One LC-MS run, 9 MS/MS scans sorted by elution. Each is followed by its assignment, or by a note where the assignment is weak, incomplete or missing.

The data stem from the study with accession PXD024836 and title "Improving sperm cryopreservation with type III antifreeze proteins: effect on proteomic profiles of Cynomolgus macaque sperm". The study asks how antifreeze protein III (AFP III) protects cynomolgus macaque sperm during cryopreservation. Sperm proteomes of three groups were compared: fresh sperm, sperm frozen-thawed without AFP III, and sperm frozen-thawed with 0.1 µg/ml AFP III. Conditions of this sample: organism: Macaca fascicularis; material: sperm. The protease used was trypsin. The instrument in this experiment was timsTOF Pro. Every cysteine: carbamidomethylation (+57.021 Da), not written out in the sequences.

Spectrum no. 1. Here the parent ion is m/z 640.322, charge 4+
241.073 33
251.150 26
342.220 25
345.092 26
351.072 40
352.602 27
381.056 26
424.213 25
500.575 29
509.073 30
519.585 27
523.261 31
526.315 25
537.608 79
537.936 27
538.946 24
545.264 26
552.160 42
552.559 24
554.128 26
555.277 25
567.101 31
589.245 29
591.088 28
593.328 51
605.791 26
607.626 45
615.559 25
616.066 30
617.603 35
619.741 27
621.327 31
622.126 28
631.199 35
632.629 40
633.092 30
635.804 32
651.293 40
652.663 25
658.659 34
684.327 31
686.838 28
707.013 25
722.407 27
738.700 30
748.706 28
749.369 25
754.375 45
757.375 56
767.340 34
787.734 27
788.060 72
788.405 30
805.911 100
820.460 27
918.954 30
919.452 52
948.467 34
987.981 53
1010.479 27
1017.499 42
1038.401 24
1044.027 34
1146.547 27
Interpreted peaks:
y7	820.460
y15++	805.911
y15+++	537.608
y17++ +PE	918.954
y18+++ +H	658.659
y19++ +L	1044.027
y21+++ +SS	754.375
b9	948.467
b10++ +P	523.261
b19-NH3++	987.981
int(PVSSLH)	621.327
y17++ iso1	919.452
Putative IDs:
  TPVSSLHPEPPESGVSHPRPEPPK [0.90]
Cleavages seen: 7 of 23

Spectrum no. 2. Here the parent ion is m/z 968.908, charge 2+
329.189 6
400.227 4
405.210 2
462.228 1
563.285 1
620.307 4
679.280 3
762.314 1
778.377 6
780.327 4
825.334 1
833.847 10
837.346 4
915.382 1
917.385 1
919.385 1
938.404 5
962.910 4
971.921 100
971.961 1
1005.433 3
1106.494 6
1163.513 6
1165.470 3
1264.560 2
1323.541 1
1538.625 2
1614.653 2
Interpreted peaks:
y7	917.385
b8	919.385
Putative IDs:
  VDCGYPQVTPEQCNNR [0.60]

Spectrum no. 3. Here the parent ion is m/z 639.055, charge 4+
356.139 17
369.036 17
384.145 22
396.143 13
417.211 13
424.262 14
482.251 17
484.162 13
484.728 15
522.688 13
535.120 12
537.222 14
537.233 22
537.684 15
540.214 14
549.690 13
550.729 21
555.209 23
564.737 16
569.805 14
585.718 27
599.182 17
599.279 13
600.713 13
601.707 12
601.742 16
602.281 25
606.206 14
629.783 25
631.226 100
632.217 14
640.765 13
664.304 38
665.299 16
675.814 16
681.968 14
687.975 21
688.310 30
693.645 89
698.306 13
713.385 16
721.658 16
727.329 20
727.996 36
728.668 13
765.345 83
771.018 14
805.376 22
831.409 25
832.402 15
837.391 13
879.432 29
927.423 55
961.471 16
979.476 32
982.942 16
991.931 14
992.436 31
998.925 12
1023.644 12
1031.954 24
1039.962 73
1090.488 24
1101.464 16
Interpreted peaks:
y5	664.304
y6 +T	765.345
y8 +TL	979.476
y10++ +SH	602.281
y13++ +KDY	805.376
y17++	1039.962
y17+++	693.645
y18++ +T	1090.488
y18+++	727.329
y8-H2O	961.471
int(PEE)	356.139
Putative IDs:
  ILFTPEENKDYSHTLTCVTER [0.90]
Cleavages seen: 7 of 20

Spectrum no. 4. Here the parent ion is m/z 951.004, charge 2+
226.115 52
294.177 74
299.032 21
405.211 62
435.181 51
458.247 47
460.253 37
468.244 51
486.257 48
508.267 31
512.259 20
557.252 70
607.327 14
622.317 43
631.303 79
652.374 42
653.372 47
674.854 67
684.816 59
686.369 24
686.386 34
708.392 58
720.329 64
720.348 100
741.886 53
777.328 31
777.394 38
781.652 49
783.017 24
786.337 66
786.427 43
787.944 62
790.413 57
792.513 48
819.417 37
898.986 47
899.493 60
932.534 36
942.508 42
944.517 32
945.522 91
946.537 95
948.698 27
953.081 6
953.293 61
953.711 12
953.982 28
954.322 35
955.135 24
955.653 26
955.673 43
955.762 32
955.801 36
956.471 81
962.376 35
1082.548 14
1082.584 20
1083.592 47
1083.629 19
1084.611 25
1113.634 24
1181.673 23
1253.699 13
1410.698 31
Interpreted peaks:
y2 +FK	294.177
y5 +DVV	607.327
y8 +PQL	945.522
y9 +H	1082.584
y10 +V	1181.673
y12++ +YA	708.392
y14++ +GV	786.427
b5	486.257
b7 +YA	720.348
b8 +V	819.417
b9 +H	956.471
b5-H2O	468.244
b6-H2O	631.303
parent-NH3++	942.508
int(DGVY)	435.181
Putative IDs:
  TLDGVYAVHPQLDVVFK [0.90]
Cleavages seen: 7 of 16

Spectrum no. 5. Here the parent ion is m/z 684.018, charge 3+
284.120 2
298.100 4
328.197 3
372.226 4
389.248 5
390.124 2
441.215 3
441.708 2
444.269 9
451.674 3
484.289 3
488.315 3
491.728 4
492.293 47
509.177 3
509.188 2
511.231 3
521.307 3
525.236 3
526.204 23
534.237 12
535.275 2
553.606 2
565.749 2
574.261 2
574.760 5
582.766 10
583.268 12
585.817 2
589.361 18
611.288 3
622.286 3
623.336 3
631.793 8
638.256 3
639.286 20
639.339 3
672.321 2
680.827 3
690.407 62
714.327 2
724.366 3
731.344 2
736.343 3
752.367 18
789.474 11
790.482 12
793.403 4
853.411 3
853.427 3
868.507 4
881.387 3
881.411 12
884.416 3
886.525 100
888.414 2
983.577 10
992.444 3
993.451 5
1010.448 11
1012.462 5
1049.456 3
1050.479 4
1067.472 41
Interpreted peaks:
y3 +LTR	389.248
y4 +V	488.315
y5 +T	589.361
y6 +T	690.407
y7 +V	789.474
y8 +P	886.525
y9 +P	983.577
y9++	492.293
b4	526.204
b5 +L	639.286
b6 +L	752.367
b7 +E	881.411
b8 +E	1010.448
b9 +G	1067.472
b9++	534.237
b10++ +P	582.766
b12++ +PV	680.827
b13++ +T	731.344
y8-H2O	868.507
b8-H2O	992.444
b9-H2O	1049.456
b9-H2O++	525.236
b11-H2O++	622.286
a5	611.288
a7	853.411
int(EGP)	284.120
b10++ iso1	583.268
Putative IDs:
  CDLHLLEEGPPVTTVLTR [0.99]
Cleavages seen: 12 of 17

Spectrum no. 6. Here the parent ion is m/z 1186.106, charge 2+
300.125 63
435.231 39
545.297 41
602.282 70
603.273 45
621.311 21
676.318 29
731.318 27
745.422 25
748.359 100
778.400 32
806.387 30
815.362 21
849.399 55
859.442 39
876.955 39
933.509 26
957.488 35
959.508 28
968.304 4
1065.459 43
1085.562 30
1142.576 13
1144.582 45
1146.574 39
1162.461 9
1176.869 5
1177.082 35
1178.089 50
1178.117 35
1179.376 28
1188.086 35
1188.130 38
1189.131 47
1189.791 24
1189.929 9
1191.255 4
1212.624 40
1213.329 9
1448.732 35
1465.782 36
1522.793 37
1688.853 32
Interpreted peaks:
y4	545.297
y6 +SL	745.422
y8 +PD	957.488
y9 +Q	1085.562
y10 +G	1142.576
y13 +PLL	1465.782
y14 +G	1522.793
b7	748.359
b8 +T	849.399
y13-NH3	1448.732
y18-H2O++	959.508
b6-H2O	602.282
b6-NH3	603.273
b7-NH3	731.318
b12-NH3	1212.624
parent-H2O++	1177.082
Putative IDs:
  GNTYALQTGPLLGQPDSLELQR [0.90]
Cleavages seen: 8 of 21

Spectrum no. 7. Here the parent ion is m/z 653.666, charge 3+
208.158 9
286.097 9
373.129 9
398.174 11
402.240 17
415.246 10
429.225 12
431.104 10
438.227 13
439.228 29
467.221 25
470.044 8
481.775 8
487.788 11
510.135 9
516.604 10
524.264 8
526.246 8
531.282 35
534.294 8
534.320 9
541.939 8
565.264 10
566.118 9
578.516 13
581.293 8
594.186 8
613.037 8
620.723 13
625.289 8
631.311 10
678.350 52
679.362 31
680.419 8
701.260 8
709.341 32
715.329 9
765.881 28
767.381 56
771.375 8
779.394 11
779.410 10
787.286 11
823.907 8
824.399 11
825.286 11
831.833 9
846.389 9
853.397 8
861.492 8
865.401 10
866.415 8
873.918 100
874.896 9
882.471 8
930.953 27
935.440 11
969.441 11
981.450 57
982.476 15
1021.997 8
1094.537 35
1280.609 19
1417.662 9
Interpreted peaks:
y3 +INR	402.240
y4 +E	531.282
y5 +F	678.350
y6 +T	779.410
y8 +SD	981.450
y9 +L	1094.537
y10 +W	1280.609
y11 +H	1417.662
y11++	709.341
y12++ +I	765.881
y14++ +TD	873.918
b4	429.225
b6 +IH	679.362
y14-NH3++	865.401
int(TDIH)	467.221
Putative IDs:
  VITDIHWLSDTFEINR [0.99]
Cleavages seen: 10 of 15

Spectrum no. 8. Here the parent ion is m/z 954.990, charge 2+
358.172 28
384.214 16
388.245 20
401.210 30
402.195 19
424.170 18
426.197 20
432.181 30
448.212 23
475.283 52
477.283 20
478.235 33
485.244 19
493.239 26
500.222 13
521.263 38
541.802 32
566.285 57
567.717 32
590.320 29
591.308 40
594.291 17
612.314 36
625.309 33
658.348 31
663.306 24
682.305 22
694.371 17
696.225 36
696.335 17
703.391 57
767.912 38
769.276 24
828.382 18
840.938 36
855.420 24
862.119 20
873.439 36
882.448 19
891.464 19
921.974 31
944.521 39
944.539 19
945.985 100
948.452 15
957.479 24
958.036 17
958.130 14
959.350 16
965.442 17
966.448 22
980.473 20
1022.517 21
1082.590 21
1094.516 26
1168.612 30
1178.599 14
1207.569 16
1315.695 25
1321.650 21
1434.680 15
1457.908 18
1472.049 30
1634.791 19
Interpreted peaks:
y3 +LQK	388.245
y4 +S	475.283
y5 +D	590.320
y6 +L	703.391
y8 +QL	944.539
y10 +SH	1168.612
y11 +F	1315.695
y11++	658.348
y14++ +FAF	840.938
b5	594.291
b7 +FS	828.382
b8 +H	965.442
b12	1434.680
b14 +SL	1634.791
b3-H2O	358.172
b15-NH3++	873.439
parent-H2O++	945.985
int(FSHQ)	500.222
Putative IDs:
  EVFAFFSHQLLDSLQK [0.99]
Cleavages seen: 10 of 15

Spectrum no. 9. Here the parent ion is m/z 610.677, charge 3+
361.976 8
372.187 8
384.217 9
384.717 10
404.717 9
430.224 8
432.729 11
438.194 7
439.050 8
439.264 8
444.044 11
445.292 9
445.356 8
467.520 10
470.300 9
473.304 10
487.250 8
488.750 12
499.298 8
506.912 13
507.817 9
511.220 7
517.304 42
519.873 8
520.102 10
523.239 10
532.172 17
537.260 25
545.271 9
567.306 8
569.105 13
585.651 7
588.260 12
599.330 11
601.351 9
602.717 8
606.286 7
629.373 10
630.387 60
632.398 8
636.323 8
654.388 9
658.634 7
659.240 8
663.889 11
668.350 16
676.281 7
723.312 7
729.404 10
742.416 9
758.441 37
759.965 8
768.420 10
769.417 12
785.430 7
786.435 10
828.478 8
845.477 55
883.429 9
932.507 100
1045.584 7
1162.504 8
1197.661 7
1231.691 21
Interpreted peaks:
y4	517.304
y5 +I	630.387
y6 +Q	758.441
y7 +S	845.477
y8 +S	932.507
y9 +I	1045.584
y11 +SV	1231.691
b6	599.330
b8 +SV	785.430
y4-H2O	499.298
y12-H2O++	663.889
b7-H2O	668.350
Putative IDs:
  IDASVLSVISSQIQTIR [0.90]
Cleavages seen: 7 of 16